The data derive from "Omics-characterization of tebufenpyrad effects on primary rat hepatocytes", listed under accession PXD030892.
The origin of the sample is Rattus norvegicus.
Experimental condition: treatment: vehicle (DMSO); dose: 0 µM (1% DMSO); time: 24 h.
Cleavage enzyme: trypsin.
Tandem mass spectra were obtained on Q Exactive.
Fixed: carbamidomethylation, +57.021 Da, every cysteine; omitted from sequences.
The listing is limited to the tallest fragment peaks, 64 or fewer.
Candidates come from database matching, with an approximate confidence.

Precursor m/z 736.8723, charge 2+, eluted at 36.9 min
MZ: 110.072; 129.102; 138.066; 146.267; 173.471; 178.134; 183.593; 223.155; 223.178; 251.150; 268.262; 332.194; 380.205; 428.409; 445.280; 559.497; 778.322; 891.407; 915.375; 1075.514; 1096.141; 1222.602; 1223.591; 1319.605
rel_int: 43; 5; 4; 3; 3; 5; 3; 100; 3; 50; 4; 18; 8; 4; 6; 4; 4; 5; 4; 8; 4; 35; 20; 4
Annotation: immonium H at 110.072; y1-H2O+ at 129.102; a2+ at 223.155; b2+ at 251.150; y3+ at 332.194; b3-H2O+ at 380.205; y4+ at 445.280; b8+ at 915.375; y10+ at 1075.514; y11+ at 1222.602
Sequence: HIFGESDELIGQK (very likely)
Modified residues: none | Elemental formula: C65H101N17O22 | Error: -0.4 ppm | Matched intensity: 80% | Residues the ladder does not order: H1-I2, G4-E8, G11-K13